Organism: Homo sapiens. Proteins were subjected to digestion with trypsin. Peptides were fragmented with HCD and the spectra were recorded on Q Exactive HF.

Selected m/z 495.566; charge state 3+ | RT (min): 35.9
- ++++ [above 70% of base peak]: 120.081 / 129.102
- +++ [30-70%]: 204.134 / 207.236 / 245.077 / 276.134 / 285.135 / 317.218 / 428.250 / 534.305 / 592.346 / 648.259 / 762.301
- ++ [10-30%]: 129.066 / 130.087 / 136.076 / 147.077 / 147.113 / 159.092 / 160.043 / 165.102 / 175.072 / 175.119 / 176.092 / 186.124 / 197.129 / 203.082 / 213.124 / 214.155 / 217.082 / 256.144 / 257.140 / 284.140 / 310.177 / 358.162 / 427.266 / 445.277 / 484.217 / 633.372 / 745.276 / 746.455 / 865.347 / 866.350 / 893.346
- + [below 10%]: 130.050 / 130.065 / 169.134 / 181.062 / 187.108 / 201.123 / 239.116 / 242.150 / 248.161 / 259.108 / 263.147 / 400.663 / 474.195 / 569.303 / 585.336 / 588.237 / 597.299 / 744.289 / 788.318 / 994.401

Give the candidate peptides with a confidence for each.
{"SSSRDDNMFQIGK": "almost certain"}

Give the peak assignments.
147.113 -> y1, 204.134 -> y2, 317.218 -> y3, 445.277 -> y4, 592.346 -> y5, 175.072 -> b2, 648.259 -> b6, 762.301 -> b7, 893.346 -> b8, 129.102 -> y1-H2O, 130.087 -> y1-NH3, 186.124 -> y2-H2O, 187.108 -> y2-NH3, 427.266 -> y4-H2O, 428.250 -> y4-NH3, 744.289 -> b7-H2O, 745.276 -> b7-NH3, 147.077 -> a2, 865.347 -> a8, 474.195 -> SRDD internal, 120.081 -> immonium F, 866.350 -> a8 isotope

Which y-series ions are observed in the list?
y1, y2, y3, y4 and y5.